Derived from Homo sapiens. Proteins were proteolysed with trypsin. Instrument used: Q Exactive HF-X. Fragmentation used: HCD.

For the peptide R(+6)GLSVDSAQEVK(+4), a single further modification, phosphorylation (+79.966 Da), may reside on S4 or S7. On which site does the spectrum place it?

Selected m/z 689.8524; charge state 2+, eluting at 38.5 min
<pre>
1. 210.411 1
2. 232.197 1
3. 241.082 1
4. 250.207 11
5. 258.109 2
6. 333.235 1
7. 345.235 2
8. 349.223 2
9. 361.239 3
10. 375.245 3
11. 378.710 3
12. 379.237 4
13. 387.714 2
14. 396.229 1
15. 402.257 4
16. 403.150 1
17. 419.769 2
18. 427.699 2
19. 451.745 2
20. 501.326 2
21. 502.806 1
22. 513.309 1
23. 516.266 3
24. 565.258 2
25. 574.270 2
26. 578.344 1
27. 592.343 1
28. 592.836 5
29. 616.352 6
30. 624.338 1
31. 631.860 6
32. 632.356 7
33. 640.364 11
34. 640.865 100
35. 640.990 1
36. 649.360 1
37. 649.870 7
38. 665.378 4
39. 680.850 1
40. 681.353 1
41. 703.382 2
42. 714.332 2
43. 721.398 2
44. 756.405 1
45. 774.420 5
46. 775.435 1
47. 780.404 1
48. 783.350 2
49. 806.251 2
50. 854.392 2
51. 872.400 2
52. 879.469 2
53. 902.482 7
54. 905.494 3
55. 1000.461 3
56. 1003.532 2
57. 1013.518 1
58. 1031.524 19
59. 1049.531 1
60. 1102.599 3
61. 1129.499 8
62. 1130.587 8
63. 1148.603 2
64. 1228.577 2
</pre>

With the modification at S4, the peptide reads R(+6)GLS(ph)VDSAQEVK(+4). The ions y6 at 665.378, b6 at 714.332 and y8 at 879.469 fit S4 and not S7.

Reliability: secure, 99%
Fragment matches: [(232.197, "y2-H2O"), (250.207, "y2"), (258.109, "int(QE)"), (333.235, "b3"), (361.239, "y3-H2O"), (387.714, "b8-H3PO4++"), (402.257, "b4-H3PO4"), (427.699, "b8-H2O++"), (451.745, "b9-H3PO4++"), (501.326, "b5-H3PO4"), (516.266, "b10-H3PO4++"), (565.258, "b10++"), (578.344, "y5"), (616.352, "b6-H3PO4"), (640.865, "p-H3PO4++"), (665.378, "y6"), (680.850, "p-H2O++"), (681.353, "p-H2O++ isotope"), (703.382, "b7-H3PO4"), (714.332, "b6"), (774.420, "b8-H3PO4"), (780.404, "y7"), (783.350, "b7-H2O"), (854.392, "b8-H2O"), (872.400, "b8"), (879.469, "y8"), (902.482, "b9-H3PO4"), (1000.461, "b9"), (1031.524, "b10-H3PO4"), (1129.499, "b10"), (1130.587, "b11-H3PO4"), (1228.577, "b11")]